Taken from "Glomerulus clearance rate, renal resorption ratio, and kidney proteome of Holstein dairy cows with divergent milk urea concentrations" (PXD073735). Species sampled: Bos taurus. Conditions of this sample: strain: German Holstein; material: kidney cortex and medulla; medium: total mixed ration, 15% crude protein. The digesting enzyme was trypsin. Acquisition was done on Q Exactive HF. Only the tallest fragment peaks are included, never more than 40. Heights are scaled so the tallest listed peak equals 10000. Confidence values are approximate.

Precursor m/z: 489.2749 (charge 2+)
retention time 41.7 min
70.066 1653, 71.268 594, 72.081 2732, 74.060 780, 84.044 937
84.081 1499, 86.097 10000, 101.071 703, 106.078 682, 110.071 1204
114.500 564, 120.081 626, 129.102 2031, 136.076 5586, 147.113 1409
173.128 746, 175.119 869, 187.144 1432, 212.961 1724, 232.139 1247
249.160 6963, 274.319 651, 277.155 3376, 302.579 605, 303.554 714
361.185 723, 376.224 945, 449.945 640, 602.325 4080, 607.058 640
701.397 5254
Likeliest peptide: LYVLQEGR
Estimated confidence: near certain
Modifications: none
Molecular formula: C44H72N12O13
Matched intensity: 70%
Bonds covered: 5 of 7
Measured neutral mass: 976.535 Da
Residues whose order the peaks leave open: L1-Y2, L4-Q5
Identified fragments:
72.081  imm. V
84.044  imm. E-H2O
86.097  imm. L/I
101.071  imm. Q
136.076  imm. Y
175.119  y1
232.139  y2
249.160  a2
277.155  b2
361.185  y3
376.224  b3
602.325  y5
701.397  y6